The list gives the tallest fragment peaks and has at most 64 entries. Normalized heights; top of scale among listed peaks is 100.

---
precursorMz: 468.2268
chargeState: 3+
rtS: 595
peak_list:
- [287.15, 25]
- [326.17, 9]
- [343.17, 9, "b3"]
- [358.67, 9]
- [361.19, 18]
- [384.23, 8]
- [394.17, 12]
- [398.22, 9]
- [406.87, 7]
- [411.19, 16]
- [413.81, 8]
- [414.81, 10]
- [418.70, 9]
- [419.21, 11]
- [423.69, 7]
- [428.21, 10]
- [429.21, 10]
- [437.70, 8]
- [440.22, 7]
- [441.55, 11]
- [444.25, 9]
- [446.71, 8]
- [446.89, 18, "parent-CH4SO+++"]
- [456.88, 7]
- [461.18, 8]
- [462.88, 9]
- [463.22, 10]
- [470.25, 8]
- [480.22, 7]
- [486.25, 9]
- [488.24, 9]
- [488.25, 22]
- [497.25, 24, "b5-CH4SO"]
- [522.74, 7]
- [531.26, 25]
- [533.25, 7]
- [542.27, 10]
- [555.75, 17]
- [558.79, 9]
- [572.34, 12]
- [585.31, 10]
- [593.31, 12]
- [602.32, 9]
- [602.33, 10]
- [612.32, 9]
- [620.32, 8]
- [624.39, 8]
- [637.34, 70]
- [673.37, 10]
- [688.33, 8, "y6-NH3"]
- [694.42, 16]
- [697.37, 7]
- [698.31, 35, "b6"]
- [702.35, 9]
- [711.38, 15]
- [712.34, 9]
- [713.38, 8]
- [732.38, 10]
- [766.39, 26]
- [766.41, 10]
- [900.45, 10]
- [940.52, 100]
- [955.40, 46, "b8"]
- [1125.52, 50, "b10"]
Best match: GREM(ox)AHQELGMK, probability 0.75

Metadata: Organism of origin: Brucella abortus. Sample conditions: material: cell lysate; extract: Strep-tag affinity pull-down of MpcA (MagStrep XT beads). The enzyme used for digestion was trypsin. These spectra were measured on timsTOF Pro.